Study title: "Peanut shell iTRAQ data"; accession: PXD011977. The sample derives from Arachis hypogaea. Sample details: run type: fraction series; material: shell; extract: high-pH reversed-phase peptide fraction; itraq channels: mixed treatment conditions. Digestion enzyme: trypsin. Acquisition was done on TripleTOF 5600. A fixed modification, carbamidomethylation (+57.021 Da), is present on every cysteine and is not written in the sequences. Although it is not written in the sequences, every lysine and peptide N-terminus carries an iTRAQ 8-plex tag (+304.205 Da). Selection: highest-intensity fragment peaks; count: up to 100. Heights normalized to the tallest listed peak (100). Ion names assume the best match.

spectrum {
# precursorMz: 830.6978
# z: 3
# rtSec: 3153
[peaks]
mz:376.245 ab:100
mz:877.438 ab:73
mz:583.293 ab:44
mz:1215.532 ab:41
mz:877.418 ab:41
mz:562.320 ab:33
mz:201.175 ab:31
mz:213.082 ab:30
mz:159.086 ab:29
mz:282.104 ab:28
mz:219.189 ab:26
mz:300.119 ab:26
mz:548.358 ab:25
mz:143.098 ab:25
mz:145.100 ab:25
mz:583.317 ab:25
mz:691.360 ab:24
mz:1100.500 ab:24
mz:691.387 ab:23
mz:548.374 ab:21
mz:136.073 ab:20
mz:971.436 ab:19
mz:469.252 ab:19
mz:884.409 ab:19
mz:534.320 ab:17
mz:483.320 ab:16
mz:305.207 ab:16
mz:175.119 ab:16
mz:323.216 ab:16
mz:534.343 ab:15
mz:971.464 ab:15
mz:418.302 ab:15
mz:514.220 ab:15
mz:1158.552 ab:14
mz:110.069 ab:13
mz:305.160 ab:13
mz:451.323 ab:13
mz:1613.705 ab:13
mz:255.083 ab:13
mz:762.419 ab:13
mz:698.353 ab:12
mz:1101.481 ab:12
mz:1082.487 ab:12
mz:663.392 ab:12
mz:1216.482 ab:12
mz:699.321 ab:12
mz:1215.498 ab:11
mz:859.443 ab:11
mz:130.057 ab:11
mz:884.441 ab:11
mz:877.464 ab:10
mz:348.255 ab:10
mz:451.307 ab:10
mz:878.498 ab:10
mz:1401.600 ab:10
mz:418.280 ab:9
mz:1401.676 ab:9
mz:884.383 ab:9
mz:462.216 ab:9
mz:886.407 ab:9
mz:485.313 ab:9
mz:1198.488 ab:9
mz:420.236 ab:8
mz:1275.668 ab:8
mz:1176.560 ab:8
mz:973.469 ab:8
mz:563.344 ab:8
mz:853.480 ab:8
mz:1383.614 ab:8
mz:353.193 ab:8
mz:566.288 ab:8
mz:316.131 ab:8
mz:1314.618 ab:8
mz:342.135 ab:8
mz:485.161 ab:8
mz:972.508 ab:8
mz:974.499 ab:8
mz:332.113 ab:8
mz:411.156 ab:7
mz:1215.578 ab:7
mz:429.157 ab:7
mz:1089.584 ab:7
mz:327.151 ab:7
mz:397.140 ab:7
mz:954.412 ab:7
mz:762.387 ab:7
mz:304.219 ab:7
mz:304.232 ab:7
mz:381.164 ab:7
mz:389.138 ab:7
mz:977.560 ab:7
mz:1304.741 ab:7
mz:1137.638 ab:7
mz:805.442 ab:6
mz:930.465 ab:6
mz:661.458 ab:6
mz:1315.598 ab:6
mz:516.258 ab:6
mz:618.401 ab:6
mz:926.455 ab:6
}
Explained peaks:
ion	m/z
y(1)	175.119
y(3)	469.252
y(4)	583.293
y(6)	884.409
y(7)	971.436
y(8)	1100.500
y(9)	1215.498
y(11)	1401.600
y(13)	1613.705
b(1)	376.245
b(2)	562.320
b(3)	691.360
b(4)	762.419
b(5)	877.438
b(6)	974.499
b(8)	1176.560
y(2)-NH3	305.160
y(7)-NH3	954.412
y(8)-H2O	1082.487
y(9)-NH3	1198.488
y(11)-H2O	1383.614
b(8)-H2O	1158.552
a(1)	348.255
a(2)	534.343
internal PN[+0.9840]S	300.119
Likeliest peptide: AWEADPN[+0.9840]SVDESWDNFFR
Reliability: 80%
Runners-up: AWEADPNSVDESWDNFFR selected as M+1, 20%